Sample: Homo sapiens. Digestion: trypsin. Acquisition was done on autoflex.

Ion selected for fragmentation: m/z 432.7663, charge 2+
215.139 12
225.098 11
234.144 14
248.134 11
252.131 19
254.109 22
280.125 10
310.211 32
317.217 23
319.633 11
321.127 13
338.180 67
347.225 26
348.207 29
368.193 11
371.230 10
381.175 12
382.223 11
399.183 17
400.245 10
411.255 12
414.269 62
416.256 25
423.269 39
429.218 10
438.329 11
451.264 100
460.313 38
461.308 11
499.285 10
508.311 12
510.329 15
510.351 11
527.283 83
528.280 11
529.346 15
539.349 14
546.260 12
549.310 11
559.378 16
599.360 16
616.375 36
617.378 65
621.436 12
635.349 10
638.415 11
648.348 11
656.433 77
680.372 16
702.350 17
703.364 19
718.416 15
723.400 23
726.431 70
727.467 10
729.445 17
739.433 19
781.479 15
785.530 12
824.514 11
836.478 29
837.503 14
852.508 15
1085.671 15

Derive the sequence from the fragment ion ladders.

The precursor's neutral mass is 863.518 Da, given m/z 432.7663 and charge 2+.

Series: y; read from: C-terminus; start: water plus a proton (19.018):
y 317.217: +298.199 = a gap (residues unknown)
y 414.269: +97.052 = P
y 727.467: +313.198 = a gap (residues unknown)
What is left from the last y ion to MH+: 137.06 = H

b ions read from the N-terminal end; the starting point is a proton (1.007):
b2 225.098: +224.091 = a gap that fits H + S (order open)
b3 338.180: +113.082 = L/I
b4 451.264: +113.084 = L/I
b 718.416: +267.152 = a gap (residues unknown)
Delta mass, final b ion to full peptide (MH+ minus water): 128.10 = K

The complement of y 727.467 lies 87.03 from b 225.098: S
The complement of y 317.217 lies 170.10 from b 718.416: a gap that fits A + V, or G + L/I (order open)

Partial sequence: HSLLP(170.10 Da)K. L is written for L/I.

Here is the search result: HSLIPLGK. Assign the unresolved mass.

- LG: calculated 170.106, observed 170.10
Total: 863.523 Da calculated, 863.518 Da from the precursor.

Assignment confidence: 0.98
Fragment annotation:
225.098 b2
317.217 y3
338.180 b3
411.255 internal-SLIP
414.269 y4
423.269 a4
451.264 b4
510.329 y5-NH3
718.416 b7
727.467 y7